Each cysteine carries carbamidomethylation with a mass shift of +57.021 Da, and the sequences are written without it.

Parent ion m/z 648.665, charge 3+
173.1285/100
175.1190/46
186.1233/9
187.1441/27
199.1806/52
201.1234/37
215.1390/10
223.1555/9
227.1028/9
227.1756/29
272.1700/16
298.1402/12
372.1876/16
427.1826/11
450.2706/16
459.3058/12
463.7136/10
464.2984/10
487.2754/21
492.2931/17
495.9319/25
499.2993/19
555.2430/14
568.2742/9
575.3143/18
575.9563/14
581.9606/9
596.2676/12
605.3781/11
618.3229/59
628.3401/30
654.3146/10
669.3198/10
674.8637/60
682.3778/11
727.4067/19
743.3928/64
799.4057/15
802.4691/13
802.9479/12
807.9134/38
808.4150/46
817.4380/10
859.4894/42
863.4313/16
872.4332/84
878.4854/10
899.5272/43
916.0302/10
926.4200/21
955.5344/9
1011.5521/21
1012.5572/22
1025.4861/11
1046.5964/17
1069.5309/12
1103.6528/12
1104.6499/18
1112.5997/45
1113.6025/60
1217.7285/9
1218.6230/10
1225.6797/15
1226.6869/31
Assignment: SLEEHIFDRLETLADR
Match confidence: 99%
Modifications: none
Monoisotopic mass: 1942.9749 Da
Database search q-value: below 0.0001
Neutral mass: 1942.973 Da
Peak labels:
- 173.13: a2
- 175.12: y1
- 201.12: b2
- 487.28: y8++
- 568.27: a5
- 575.31: y5
- 581.96: y14+++
- 596.27: b5
- 618.32: y10++
- 674.86: y11++
- 743.39: y12++
- 799.41: y13-NH3++
- 807.91: y13++
- 808.42: y13++ M+1
- 817.44: y7
- 863.43: y14-H2O++
- 872.43: y14++
- 955.53: y8-H2O

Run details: Sample origin: Saccharomyces cerevisiae. Proteolysis: trypsin.